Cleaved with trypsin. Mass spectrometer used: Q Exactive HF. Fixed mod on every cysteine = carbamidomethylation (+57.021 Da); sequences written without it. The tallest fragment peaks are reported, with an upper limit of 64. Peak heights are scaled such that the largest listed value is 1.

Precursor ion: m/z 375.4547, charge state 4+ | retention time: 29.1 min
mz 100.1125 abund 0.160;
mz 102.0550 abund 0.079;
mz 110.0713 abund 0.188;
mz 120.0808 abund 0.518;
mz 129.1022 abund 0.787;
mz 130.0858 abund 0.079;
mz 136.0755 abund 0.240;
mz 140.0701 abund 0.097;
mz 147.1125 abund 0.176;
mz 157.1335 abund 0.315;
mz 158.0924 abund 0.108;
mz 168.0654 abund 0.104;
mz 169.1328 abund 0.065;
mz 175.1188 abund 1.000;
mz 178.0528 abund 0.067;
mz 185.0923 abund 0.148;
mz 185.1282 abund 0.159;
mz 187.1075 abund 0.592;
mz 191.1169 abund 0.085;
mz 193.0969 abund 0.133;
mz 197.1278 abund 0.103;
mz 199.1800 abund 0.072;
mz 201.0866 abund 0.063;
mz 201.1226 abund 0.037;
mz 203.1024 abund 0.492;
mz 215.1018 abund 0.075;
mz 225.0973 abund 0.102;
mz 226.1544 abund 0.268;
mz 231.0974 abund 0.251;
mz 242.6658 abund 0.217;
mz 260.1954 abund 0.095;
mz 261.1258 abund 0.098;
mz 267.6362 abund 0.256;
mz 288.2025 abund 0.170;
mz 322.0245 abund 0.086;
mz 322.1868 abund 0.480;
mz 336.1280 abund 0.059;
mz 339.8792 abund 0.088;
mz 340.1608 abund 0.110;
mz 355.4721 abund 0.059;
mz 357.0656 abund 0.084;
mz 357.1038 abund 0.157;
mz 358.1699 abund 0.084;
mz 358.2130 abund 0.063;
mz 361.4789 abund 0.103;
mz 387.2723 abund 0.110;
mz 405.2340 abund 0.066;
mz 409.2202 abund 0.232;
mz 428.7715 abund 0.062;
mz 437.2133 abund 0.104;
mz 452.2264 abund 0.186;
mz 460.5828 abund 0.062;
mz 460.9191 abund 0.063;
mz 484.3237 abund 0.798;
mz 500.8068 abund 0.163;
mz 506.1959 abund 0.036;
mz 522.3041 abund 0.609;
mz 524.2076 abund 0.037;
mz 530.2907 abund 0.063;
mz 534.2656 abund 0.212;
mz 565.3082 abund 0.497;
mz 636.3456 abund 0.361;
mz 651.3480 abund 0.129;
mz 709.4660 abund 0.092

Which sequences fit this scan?
TESHSTFPKPVLR
How sure: confident

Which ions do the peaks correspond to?
175.1188 (y1); 484.3237 (y4); 120.0808 (imm F); 203.1024 (a2); 231.0974 (b2); 242.6658 (y4++); 110.0713 (imm H); 288.2025 (y2); 387.2723 (y3); 158.0924 (y1-NH3); 709.4660 (y6); 102.0550 (imm E); 428.7715 (y7++); 524.2076 (b5-H2O)

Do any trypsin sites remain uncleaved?
There are none.

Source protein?
Zinc finger protein 638 (Znf638, Q61464), residues 1410 to 1422; the same sequence is also encoded elsewhere (other genes: 1).

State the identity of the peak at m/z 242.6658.
That's y4++ at m/z 242.6658, in other words the last 4 residues (PVLR), charge 2+.